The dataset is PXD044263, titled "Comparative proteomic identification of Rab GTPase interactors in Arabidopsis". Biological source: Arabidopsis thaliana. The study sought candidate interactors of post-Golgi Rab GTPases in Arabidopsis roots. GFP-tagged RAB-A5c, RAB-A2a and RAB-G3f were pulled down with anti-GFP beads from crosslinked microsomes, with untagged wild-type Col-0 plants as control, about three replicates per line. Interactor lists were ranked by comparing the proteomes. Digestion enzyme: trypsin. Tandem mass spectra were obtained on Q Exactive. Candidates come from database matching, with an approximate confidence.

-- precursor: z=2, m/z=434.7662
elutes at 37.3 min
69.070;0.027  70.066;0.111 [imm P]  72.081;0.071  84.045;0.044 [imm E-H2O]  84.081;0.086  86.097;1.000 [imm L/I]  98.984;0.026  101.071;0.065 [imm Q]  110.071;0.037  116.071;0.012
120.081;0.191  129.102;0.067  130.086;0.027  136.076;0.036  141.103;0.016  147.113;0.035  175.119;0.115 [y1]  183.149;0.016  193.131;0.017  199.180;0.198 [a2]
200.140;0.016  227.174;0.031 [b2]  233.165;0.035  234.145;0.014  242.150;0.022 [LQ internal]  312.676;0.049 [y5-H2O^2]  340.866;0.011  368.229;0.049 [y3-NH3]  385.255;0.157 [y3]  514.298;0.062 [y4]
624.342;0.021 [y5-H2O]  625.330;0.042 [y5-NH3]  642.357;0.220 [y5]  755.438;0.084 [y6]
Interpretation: ILQEPIR (confidence 75%); ILQEPLR (confidence 25%)
I/L variants: identical fragment masses.
Observed mass: 867.518 Da